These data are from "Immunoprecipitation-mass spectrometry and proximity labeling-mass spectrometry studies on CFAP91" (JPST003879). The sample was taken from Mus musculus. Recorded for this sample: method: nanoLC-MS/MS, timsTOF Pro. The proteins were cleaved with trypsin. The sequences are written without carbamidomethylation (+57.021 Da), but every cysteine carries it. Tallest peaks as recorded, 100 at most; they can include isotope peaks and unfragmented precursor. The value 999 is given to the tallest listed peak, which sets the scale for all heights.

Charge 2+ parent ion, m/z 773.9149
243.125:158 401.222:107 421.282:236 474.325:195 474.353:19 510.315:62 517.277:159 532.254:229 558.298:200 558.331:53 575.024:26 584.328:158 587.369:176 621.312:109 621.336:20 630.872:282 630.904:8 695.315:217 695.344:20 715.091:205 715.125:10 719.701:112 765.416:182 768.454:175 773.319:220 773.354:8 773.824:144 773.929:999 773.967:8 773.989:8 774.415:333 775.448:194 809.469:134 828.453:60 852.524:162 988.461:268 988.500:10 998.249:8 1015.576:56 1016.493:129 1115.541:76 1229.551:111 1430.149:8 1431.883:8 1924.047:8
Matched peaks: 695.315 [b6+], 765.416 [precursor-NH3++], 852.524 [y8+], 1015.576 [y9+], 1016.493 [b9+], 1115.541 [b10+]
Top hit: SAELMYLHAVLATK
Chance of being right: 90%
Modified residues: none
Elemental formula: C70H115N17O20S
Monoisotopic mass: 1545.8225 Da
Intensity explained: 14%
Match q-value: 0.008
From protein: Tetratricopeptide repeat protein 21B (Ttc21b, Q0HA38)
Position in protein: 394-407
Taxon: Mus musculus
Measured neutral mass: 1545.815 Da